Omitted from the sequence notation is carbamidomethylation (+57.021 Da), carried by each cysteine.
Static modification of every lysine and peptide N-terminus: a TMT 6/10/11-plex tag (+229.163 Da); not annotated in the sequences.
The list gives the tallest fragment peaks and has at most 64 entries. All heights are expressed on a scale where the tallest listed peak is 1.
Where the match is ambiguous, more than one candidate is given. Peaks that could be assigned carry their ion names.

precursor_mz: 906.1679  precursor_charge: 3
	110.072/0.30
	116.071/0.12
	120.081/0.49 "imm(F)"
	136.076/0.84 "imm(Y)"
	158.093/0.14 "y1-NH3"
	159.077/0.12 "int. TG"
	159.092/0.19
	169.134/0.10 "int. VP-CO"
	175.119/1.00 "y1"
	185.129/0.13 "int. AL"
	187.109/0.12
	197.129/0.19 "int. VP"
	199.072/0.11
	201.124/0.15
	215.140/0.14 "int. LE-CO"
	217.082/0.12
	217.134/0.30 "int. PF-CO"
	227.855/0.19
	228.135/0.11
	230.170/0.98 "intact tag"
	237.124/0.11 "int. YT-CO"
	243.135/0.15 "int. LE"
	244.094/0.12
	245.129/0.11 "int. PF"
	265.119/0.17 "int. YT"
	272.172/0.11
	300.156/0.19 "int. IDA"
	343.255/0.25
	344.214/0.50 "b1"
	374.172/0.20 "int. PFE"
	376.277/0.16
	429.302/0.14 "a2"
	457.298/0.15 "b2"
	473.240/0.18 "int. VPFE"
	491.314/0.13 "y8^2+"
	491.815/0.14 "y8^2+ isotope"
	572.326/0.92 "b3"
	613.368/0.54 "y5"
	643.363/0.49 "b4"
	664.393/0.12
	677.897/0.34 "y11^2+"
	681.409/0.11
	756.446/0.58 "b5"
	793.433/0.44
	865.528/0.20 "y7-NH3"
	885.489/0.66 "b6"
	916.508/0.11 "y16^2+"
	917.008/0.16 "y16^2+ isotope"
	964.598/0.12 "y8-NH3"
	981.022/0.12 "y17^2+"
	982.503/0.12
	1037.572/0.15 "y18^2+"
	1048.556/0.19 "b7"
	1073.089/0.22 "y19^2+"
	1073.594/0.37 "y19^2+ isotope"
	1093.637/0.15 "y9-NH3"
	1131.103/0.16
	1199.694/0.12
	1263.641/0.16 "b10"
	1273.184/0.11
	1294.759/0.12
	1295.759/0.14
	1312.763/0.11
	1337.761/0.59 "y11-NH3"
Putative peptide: NIDALEYTGGVPFEVLRPVLER - secure
Theoretical neutral mass: 2715.4799 Da
Error: +0.7 ppm
Matched intensity: 78%
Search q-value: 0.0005
Protein: Transcription elongation factor B polypeptide 3 (EloA, Q9VCP0)
Position in protein: 451-472
Species: Drosophila melanogaster
Precursor neutral mass: 2715.482 Da
Order taken from the database: T8-G10, P12-E14, V15-R17, P18-E21

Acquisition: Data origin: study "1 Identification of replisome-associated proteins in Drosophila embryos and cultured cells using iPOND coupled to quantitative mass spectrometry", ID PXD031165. Sample species: Drosophila melanogaster. Protease: trypsin. MS2 fragmentation method: HCD.